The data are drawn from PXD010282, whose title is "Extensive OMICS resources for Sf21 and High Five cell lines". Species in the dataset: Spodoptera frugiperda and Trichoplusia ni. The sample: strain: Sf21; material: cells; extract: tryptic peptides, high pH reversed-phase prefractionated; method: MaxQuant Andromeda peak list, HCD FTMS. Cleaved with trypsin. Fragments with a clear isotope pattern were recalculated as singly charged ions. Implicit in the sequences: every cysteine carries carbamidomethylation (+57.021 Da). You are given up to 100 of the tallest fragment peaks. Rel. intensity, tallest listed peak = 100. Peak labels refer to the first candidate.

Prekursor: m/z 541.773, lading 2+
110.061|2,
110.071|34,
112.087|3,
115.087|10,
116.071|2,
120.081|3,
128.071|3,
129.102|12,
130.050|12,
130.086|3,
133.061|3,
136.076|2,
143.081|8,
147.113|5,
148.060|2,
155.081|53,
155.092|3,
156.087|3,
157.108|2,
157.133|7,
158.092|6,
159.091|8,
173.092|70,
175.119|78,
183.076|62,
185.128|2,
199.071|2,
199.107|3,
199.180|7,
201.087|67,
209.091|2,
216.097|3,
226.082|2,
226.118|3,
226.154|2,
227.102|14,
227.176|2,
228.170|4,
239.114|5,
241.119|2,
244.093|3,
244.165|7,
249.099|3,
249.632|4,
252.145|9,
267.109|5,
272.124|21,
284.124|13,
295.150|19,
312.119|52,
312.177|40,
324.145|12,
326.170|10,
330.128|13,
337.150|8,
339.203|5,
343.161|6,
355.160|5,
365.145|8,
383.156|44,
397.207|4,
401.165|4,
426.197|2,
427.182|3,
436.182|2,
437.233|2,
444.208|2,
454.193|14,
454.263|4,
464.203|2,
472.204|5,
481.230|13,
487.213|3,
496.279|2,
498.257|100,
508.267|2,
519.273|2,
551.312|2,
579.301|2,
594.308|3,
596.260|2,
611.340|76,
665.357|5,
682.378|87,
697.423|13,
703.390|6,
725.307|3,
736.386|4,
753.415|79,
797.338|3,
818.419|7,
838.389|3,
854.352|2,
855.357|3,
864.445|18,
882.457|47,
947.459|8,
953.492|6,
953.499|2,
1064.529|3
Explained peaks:
- 175.12: y1
- 312.18: y2
- 498.26: y3
- 611.34: y4
- 682.38: y5
- 753.42: y6
- 882.46: y7
- 953.49: y8
- 201.09: b2
- 330.13: b3
- 401.17: b4
- 472.20: b5
- 157.11: y1-H2O
- 158.09: y1-NH3
- 295.15: y2-NH3
- 481.23: y3-NH3
- 594.31: y4-NH3
- 665.36: y5-NH3
- 736.39: y6-NH3
- 864.45: y7-H2O
- 183.08: b2-H2O
- 312.12: b3-H2O
- 383.16: b4-H2O
- 454.19: b5-H2O
- 173.09: a2
- 444.21: a5
- 115.09: int. AA-CO
- 143.08: int. AA
- 157.13: int. AI-CO
- 185.13: int. AI
- 272.12: int. AEA
- 324.15: int. WH
- 343.16: int. AEAA
- 508.27: int. AIWH
- 110.07: imm. H
- 112.09: imm. R-NH3
- 159.09: imm. W
Candidate: EAEAAIWHR
Reliability: 0.99
Modified residues: none | Formula: C48H71N15O14 | Calculated mass: 1081.5305 Da | Matched intensity: 76% | Bonds covered: 8 of 8 | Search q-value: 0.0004 | From protein: Pyruvate kinase (LOC118281561, A0A2H1V6Z8) | Taxon: Spodoptera frugiperda | Order not fixed by the main ion series: none